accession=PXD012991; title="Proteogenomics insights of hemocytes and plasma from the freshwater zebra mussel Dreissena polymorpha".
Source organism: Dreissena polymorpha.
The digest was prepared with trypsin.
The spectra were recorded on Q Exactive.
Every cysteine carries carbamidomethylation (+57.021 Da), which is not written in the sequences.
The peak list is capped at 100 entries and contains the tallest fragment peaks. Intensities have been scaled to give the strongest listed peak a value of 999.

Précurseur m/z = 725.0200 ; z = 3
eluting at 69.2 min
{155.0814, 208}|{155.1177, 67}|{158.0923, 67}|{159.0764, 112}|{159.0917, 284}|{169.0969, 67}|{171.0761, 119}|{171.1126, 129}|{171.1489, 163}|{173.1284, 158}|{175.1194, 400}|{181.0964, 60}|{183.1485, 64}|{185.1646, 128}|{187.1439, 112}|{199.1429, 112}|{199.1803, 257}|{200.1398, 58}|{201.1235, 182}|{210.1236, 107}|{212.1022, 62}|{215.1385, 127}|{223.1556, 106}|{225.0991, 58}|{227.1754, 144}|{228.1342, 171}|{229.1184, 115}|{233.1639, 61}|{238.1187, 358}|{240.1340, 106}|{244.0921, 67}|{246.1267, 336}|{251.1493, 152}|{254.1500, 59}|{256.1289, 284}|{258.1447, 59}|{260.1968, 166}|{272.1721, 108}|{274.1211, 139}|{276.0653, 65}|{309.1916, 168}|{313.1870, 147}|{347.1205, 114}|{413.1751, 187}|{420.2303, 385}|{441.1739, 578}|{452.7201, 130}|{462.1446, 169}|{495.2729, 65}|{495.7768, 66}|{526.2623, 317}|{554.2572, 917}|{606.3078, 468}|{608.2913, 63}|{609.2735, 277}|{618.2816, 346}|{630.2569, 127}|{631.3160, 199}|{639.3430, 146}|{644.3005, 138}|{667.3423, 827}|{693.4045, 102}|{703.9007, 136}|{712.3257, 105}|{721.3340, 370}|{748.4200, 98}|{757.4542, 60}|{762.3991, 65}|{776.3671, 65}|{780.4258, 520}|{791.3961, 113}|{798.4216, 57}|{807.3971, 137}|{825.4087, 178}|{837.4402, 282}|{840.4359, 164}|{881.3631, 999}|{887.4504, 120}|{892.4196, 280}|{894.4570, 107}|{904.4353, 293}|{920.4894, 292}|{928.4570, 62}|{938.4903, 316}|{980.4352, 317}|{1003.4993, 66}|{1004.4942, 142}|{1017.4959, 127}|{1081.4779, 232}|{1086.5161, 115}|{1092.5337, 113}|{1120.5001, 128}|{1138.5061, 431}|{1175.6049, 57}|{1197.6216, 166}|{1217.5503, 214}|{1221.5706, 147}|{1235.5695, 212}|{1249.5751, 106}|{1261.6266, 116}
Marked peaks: 260.1968 is y2; 420.2303 is y3; 606.3078 is y4; 721.3340 is y5; 881.3631 is y6; 980.4352 is y7; 1081.4779 is y8; 1138.5061 is y9; 618.2816 is y10^2+; 441.1739 is b4; 554.2572 is b5; 667.3423 is b6; 780.4258 is b7; 837.4402 is b8; 938.4903 is b9; 1120.5001 is y9-H2O; 1217.5503 is y10-H2O; 609.2735 is y10-H2O^2+; 171.0761 is b2-H2O; 920.4894 is b9-H2O; 1175.6049 is b12-H2O; 413.1751 is a4; 526.2623 is a5; 639.3430 is a6; 155.0814 is internal-PG; 159.0764 is internal-GT; 171.1126 is internal-IG; 173.1284 is internal-TV-CO; 199.1803 is internal-IL-CO; 201.1235 is internal-TV; 223.1556 is internal-HI-CO; 227.1754 is internal-IL; 238.1187 is internal-GTP-H2O; 240.1340 is internal-GTV-H2O; 246.1267 is internal-CL-CO; 251.1493 is internal-HI; 256.1289 is internal-GTP; 258.1447 is internal-GTV; 274.1211 is internal-CL; 276.0653 is internal-CD; 347.1205 is internal-WC; 462.1446 is internal-CDW; 630.2569 is internal-PGTVCD; 159.0917 is imm. W
Sequences that fit:
1. STDHILIGTPGTVCDWCLK [99%]
Modified residues: only the fixed ones
Chemical formula: C94H149N25O30S2
Calculated mass: 2172.0344 Da
Precursor mass error: +1.8 ppm
Intensity explained: 65%
Backbone bonds with an ion: 14 of 18
Protein: RNA helicase (DPMN_128977, A0A9D4H1T6)
Protein's organism: Dreissena polymorpha
Measured neutral mass: 2172.038 Da
Order not fixed by the main ion series: S1-H4, L18-K19